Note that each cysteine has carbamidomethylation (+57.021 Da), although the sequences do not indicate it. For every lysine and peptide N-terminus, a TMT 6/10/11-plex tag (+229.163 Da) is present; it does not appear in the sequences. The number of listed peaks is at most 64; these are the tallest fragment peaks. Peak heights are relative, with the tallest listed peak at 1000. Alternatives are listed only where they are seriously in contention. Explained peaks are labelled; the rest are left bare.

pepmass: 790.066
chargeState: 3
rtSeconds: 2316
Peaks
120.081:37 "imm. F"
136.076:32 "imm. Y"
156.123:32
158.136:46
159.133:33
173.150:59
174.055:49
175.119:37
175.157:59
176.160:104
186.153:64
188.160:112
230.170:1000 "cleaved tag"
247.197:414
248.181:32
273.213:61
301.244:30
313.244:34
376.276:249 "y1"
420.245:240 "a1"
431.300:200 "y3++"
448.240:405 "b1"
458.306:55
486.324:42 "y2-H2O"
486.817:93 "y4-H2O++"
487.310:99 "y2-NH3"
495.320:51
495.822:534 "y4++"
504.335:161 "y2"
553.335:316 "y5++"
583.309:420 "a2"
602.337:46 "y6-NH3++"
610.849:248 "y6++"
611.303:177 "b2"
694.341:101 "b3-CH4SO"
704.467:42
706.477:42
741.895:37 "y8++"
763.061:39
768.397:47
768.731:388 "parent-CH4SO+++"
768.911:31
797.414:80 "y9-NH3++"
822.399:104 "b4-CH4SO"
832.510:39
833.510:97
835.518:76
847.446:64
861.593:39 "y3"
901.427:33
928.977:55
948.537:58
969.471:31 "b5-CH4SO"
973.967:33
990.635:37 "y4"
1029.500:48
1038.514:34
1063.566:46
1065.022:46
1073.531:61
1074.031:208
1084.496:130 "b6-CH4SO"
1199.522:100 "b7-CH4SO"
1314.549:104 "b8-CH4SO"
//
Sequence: W(diox)YM(ox)QFDDDEKQK - 0.90
Modifications: dioxidation on W1 and oxidation on M3
Matched intensity: 70%
Bond coverage: 9 of 11
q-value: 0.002
Source protein: AP-2 complex subunit sigma (Ap2s1, P62743)
Protein positions: 19-30
Taxon: Mus musculus
Neutral mass: 2367.176 Da
Residues the ladder does not order: M3-Q4, F5-D6

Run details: In terms of species, the sample is from Mus musculus. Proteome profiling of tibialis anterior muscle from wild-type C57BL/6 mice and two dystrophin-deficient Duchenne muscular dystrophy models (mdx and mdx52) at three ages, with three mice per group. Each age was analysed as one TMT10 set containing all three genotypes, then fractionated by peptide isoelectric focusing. Sample conditions: strain: C57BL/6 background; material: tibialis anterior muscle; health: mixed: healthy and Duchenne muscular dystrophy models; time: 16 weeks of age; multiplexed genotypes: wild type, mdx, mdx52 (3 mice each); fraction: IEF fraction 40. The proteins were cleaved with trypsin. The peptide ions were fragmented by HCD; the mass spectrometer was Q Exactive.